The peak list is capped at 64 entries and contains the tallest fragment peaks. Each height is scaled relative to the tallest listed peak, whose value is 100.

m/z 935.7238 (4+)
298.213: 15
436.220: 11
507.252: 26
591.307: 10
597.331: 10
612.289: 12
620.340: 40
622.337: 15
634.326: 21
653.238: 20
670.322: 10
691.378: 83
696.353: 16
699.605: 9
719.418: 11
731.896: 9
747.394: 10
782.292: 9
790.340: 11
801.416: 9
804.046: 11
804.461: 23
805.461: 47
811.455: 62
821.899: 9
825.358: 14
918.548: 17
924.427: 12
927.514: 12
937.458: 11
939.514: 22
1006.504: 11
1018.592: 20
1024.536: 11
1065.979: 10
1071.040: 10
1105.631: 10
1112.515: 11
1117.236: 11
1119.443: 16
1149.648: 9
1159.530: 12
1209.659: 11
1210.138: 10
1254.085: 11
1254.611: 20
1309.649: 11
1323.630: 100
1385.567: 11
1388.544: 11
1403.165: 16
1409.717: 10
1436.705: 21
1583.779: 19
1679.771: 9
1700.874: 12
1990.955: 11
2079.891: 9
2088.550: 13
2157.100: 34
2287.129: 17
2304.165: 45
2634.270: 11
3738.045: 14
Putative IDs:
* GVKPHDIFEANDLFENTNHTQVQSTLLALASMAK | probable
Formula: C164H259N45O53S
Monoisotopic mass: 3738.8676 Da
Error: -0.4 ppm
Matched intensity: 45%
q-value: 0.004
Measured neutral mass: 3738.866 Da
Order not fixed by the main ion series: G1-D6, I7-D12, E15-V22, T25-L26, S31-K34
Peak assignments: 298.21 -> LLA internal, 436.22 -> y4, 507.25 -> y5, 620.34 -> y6, 634.33 -> b6, 691.38 -> y7, 804.46 -> y8, 1006.50 -> b9-NH3, 1018.59 -> y10, 1105.63 -> y11, 1254.09 -> b22++, 1323.63 -> b12, 1403.17 -> b25-H2O++, 1436.71 -> b13, 1583.78 -> b14, 2157.10 -> y20, 2287.13 -> y21-NH3, 2304.17 -> y21

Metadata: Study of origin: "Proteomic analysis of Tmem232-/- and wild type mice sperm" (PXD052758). The sample was sourced from Mus musculus. Experimental condition: material: sperm from caudal epididymis; time: 8 weeks old; multiplexed genotypes: Tmem232 knockout and wild type. Proteolytic enzyme: trypsin. Instrument | timsTOF Pro. Fragment peaks have been charge-reduced to 1+ wherever their charge could be determined.